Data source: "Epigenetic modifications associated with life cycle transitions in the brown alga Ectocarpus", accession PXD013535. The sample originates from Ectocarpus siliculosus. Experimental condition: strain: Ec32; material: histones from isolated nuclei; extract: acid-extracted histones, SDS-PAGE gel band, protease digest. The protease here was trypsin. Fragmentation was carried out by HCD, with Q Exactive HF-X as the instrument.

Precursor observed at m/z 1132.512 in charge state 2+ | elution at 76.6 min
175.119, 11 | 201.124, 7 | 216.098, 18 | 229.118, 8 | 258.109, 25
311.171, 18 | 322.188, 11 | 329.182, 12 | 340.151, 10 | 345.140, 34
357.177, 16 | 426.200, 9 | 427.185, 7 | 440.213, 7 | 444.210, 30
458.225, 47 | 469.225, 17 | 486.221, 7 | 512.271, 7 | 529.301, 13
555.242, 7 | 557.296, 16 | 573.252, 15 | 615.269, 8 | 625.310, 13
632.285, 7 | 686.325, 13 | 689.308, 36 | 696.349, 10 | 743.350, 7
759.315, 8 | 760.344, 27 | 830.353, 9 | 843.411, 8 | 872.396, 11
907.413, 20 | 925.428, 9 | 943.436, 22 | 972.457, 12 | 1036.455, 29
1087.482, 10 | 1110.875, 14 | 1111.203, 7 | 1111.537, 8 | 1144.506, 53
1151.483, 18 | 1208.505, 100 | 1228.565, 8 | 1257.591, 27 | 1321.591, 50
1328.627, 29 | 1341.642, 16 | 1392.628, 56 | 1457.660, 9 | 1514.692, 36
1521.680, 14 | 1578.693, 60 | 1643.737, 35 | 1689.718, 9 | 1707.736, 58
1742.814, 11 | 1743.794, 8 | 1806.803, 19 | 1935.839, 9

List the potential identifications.
ISQEVEGEALGDEFAGYM(ox)FR
Estimated probability: 99%

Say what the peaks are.
175.119: y1, 201.124: b2, 216.098: internal-SQ, 229.118: internal-EV, 258.109: internal-QE, 311.171: b3-H2O, 322.188: y2, 329.182: b3, 345.140: internal-SQE, 357.177: internal-QEV, 440.213: b4-H2O, 444.210: internal-SQEV, 458.225: b4, 469.225: y3, 486.221: internal-QEVE, 529.301: a5, 557.296: b5, 625.310: y5-CH4SO, 632.285: y4, 689.308: y5, 696.349: y6-CH4SO, 743.350: b7, 760.344: y6, 843.411: y7-CH4SO, 872.396: b8, 907.413: y7, 925.428: b9-H2O, 943.436: b9, 972.457: y8-CH4SO, 1036.455: y8, 1087.482: y9-CH4SO, 1144.506: y10-CH4SO, 1151.483: y9, 1208.505: y10, 1228.565: b12, 1257.591: y11-CH4SO, 1321.591: y11, 1328.627: y12-CH4SO, 1392.628: y12, 1514.692: y14-CH4SO, 1521.680: y13, 1578.693: y14, 1643.737: y15-CH4SO, 1689.718: y15-H2O, 1707.736: y15, 1742.814: y16-CH4SO, 1806.803: y16, 1935.839: y17

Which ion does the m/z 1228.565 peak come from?
The peak at m/z 1228.565 belongs to b12, i.e. the first 12 residues (ISQEVEGEALGD), charge 1+.